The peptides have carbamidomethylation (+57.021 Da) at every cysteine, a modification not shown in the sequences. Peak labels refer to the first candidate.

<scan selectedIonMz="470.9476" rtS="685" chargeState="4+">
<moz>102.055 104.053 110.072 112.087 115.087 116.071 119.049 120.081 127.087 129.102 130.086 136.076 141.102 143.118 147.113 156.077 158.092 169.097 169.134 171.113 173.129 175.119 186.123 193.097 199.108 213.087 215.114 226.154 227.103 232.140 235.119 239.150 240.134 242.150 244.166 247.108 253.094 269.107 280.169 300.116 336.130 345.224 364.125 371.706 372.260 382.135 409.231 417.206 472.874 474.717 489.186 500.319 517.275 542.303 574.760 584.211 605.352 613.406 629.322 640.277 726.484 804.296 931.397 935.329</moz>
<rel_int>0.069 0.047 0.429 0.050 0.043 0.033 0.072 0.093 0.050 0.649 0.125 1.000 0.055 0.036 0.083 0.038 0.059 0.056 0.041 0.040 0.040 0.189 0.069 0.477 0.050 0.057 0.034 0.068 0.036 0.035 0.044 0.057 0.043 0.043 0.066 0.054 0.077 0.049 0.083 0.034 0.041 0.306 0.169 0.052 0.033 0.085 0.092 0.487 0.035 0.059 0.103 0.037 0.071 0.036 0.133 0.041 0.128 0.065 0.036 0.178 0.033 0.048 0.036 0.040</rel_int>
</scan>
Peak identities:
immonium Y	136.076
y7^2	417.206
a2	193.097
immonium H	110.072
y3	345.224
y1	175.119
y11^2	640.277
internal EDH-18	364.125
y10^2	574.760
internal DCRG	489.186
internal EDH	382.135
internal DH	253.094
y5	517.275
immonium E	102.055
y1-17	158.092
y8^2	474.717
immonium R-17	112.087
internal HM	269.107
b7	804.296
immonium M	104.053
b5-18	584.211
internal IG	171.113
y8-17	931.397
internal IG-28	143.118
y2	232.140
y12^3	472.874
y2-17	215.114
Likeliest peptide: GYEDHMAEDCRGDIGR
How sure: 99%
Monoisotopic mass: 1879.7577 Da
Matched intensity: 62%
Backbone bonds with an ion: 10 of 15

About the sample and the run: The biological source of the sample is Homo sapiens. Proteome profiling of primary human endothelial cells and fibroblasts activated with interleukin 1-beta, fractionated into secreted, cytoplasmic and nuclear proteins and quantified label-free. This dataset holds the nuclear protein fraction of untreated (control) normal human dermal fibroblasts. Recorded for this sample: material: primary fibroblasts; treatment: untreated control; extract: nuclear protein fraction; method: LC-MS/MS Q Exactive, data-dependent, label-free. These are HCD spectra.